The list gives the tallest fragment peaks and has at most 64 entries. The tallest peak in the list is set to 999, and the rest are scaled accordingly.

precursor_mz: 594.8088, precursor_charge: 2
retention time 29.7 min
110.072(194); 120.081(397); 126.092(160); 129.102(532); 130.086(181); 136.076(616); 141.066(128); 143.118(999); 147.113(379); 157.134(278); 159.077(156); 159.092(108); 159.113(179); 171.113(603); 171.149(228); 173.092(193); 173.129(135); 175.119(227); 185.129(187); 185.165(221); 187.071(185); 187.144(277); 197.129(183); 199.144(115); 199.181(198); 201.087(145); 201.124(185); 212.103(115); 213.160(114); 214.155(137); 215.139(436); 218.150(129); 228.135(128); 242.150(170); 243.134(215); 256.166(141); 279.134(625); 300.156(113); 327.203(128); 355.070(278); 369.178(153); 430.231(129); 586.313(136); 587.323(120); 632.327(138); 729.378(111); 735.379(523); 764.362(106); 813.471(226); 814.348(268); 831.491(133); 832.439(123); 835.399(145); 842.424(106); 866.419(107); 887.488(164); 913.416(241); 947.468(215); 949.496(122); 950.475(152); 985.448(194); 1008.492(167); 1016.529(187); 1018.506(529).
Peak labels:
m/z 147.113: y1 +K
m/z 218.150: y2 +A
m/z 632.327: y6
m/z 832.439: y8 +TV
m/z 947.468: y9 +D
m/z 1018.506: y10 +A
m/z 171.113: b2 +AV
m/z 242.150: b3 +A
m/z 129.102: y1-H2O
m/z 130.086: y1-NH3
m/z 201.124: y2-NH3
m/z 143.118: a2
m/z 214.155: a3
Match: AVADTVEDLGAK [almost certain]
Mods: none
Elemental formula: C50H85N13O20
Monoisotopic mass: 1187.6034 Da
Termini: one end was not made by the enzyme

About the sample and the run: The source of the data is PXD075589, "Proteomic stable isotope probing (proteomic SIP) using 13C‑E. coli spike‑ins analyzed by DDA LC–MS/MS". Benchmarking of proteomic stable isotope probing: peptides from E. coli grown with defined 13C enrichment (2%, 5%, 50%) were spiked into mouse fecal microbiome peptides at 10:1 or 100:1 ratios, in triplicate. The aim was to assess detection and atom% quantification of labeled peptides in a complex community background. Sample details: organism: mouse gut microbiome with Escherichia coli spike-in; material: feces peptides spiked with E. coli peptides; treatment: 13C-labeled E. coli peptide spike-in; dose: 2 atom% 13C. The protein sample was treated with trypsin for digestion. Fragmentation was carried out by HCD, with Orbitrap Fusion as the instrument.